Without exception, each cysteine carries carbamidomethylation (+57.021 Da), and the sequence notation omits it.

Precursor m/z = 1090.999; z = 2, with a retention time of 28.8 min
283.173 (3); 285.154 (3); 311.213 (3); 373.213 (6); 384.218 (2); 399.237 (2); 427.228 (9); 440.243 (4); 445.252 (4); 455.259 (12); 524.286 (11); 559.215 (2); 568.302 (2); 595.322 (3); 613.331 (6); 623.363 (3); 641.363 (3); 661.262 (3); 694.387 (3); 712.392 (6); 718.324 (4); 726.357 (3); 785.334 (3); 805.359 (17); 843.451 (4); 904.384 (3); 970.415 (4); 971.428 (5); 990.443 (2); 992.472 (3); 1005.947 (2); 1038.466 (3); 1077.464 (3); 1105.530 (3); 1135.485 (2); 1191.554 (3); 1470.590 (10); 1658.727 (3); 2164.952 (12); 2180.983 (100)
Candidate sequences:
* AVGGGIASVMM[Oxidation]NSGQSCNAPTR | tentative
* AVGGGIASVM[Oxidation]MNSGQSCNAPTR | doubtful
* AVAGGVASVMM[Oxidation]NSGQSCNAPTR | doubtful
Source protein: Aldehyde dehydrogenase family protein (CA606_13260, A0A290MMB3)
Position in protein: 263-284
Organism: Caulobacter vibrioides
Measured neutral mass: 2179.983 Da
Fragment ions under the best match: 285.154 -> b4; 373.213 -> y3; 427.228 -> y4-NH3; 455.259 -> b6; 595.322 -> b8-H2O; 613.331 -> b8; 661.262 -> y12-NH3++; 694.387 -> b9-H2O; 712.392 -> b9; 718.324 -> y6; 805.359 -> y7; 843.451 -> b10; 990.443 -> y9; 1005.947 -> y20++; 1077.464 -> y10; 1191.554 -> b13; 2180.983 -> parent

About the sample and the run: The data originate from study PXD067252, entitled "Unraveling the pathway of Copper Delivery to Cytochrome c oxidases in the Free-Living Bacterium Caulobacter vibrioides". The material is from Caulobacter vibrioides NA1000. Sample conditions: strain: NA1000; material: whole cells. The sample was digested using trypsin. Data were collected on timsTOF Pro.